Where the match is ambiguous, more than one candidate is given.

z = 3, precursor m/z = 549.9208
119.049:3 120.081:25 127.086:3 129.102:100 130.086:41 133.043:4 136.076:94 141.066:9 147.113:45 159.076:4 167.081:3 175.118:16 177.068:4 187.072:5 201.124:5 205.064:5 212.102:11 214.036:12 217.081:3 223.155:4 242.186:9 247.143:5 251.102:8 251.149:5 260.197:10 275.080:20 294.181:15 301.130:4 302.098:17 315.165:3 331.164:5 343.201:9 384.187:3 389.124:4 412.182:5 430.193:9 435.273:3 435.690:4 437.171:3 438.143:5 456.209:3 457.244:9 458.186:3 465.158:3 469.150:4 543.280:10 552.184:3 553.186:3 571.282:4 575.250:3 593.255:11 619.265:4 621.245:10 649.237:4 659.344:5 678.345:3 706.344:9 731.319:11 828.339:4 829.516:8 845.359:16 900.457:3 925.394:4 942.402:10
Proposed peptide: IKGEDYPNC(cam)NYFK
Conf.: 0.99
Chemical formula: C74H106N18O23S
Calculated mass: 1646.7399 Da
Precursor error: +0.4 ppm
Backbone bonds with an ion: 9 of 12
Organism: Dreissena polymorpha
Stretches of unproven order: I1-K2, G3-D5
Peak identities:
  147.11 y1
  294.18 y2
  457.24 y3
  571.28 y4
  731.32 y5
  845.36 y6
  942.40 y7
  242.19 b2
  543.28 b5
  706.34 b6
  129.10 y1-H2O
  130.09 y1-NH3
  828.34 y6-NH3
  925.39 y7-NH3
  678.35 a6
  159.08 internal GE-CO
  187.07 internal GE
  212.10 internal PN
  275.08 internal NC(cam)
  302.10 internal GED
  315.17 internal KGE
  389.12 internal NC(cam)N
  430.19 internal KGED
  438.14 internal C(cam)NY
  465.16 internal GEDY
  552.18 internal NC(cam)NY
  649.24 internal PNC(cam)NY
  120.08 immonium F
  133.04 immonium C(cam)
  136.08 immonium Y

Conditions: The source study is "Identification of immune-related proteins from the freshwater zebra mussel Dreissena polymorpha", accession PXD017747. The sample was obtained from Dreissena polymorpha. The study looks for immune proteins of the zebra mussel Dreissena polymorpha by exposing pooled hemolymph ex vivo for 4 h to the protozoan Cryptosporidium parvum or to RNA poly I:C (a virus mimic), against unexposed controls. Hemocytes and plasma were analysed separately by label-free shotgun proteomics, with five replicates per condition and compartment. The protease here was trypsin. Instrument = Q Exactive HF.